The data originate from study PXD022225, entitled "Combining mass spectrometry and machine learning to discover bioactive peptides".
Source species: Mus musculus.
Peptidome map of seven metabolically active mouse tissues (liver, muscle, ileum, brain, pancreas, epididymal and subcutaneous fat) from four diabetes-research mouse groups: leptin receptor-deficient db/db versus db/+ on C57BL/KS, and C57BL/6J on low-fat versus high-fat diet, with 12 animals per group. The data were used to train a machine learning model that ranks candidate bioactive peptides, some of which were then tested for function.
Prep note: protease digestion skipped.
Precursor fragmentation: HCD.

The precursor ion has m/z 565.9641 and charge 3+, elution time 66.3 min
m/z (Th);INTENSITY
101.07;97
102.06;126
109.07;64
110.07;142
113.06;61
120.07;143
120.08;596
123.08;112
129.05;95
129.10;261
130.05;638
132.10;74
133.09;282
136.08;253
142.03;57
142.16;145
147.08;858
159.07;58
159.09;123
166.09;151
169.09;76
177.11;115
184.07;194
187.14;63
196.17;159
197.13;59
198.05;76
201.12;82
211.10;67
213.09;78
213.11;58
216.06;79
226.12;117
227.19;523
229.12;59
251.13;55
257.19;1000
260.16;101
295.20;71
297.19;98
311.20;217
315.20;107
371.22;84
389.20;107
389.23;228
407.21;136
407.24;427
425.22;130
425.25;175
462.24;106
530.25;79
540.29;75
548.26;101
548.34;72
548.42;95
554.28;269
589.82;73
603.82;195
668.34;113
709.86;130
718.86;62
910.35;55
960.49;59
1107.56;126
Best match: KNVREFDAFVETLQ - 90%
Formula: C76H118N20O24; Monoisotopic mass: 1694.8628 Da; Error: +4.5 ppm; Bonds covered: 6 of 13; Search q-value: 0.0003; Taxon: Mus musculus; Neutral mass: 1694.870 Da; Stretches of unproven order: K1-A8
Fragment annotation:
mz,ion
147.08,y1
260.16,y2
960.49,b8
1107.56,b9
554.28,b9(2+)
603.82,b10(2+)
668.34,b11(2+)
718.86,b12(2+)
130.05,y1-NH3
226.12,b2-NH3
709.86,b12-H2O(2+)
101.07,imm. Q
102.06,imm. E
120.08,imm. F